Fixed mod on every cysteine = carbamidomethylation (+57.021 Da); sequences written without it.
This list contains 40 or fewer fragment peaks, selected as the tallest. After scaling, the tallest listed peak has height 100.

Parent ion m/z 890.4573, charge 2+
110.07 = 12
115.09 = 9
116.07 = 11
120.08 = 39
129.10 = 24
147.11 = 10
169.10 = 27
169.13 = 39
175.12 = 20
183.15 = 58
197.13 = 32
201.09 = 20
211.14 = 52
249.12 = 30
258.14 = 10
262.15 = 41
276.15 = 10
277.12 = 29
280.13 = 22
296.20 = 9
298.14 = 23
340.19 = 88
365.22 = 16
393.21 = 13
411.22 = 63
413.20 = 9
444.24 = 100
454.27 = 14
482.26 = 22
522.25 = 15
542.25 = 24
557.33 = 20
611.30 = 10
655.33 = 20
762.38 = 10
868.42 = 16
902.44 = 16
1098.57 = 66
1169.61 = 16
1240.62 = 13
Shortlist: {"EAPLEAAPVSEELPAEK": 0.99}
Modified residues: none | Theoretical neutral mass: 1778.8938 Da | Precursor error: +3.5 ppm | Matched intensity: 57% | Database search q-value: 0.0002 | Protein: AMP-activated protein kinase glycogen-binding domain-containing protein (NCU06247, Q7SBR0) | Location: 750-766 | Protein's organism: Neurospora crassa | Measured neutral mass: 1778.900 Da | Stretches of unproven order: E1-A2, P8-V9, S10-E12, P14-A15
Matched peaks: 444.24 = y4; 340.19 = int PLE; 1098.57 = y10; 411.22 = b4; 129.10 = y1-H2O; 542.25 = int PVSEE; 298.14 = b3; 280.13 = b3-H2O; 482.26 = int PLEAA; 655.33 = int PVSEEL; 201.09 = b2; 557.33 = y5; 1169.61 = y11; 902.44 = y8; 522.25 = b5-H2O; 393.21 = b4-H2O; 1240.62 = y12; 147.11 = y1; 611.30 = b6; 258.14 = y2-H2O; 276.15 = y2; 413.20 = int PVSE

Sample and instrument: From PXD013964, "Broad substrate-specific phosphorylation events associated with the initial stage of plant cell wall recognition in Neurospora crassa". Species sampled: Neurospora crassa. Experimental condition: strain: FGSC 2489; genotype: wild type; medium: Vogel's salts, pre-grown on 2% sucrose; treatment: glucomannodextrins; dose: 2 mM; time: 2 minute. The proteins underwent trypsin digestion. What were the spectra measured on? Q Exactive.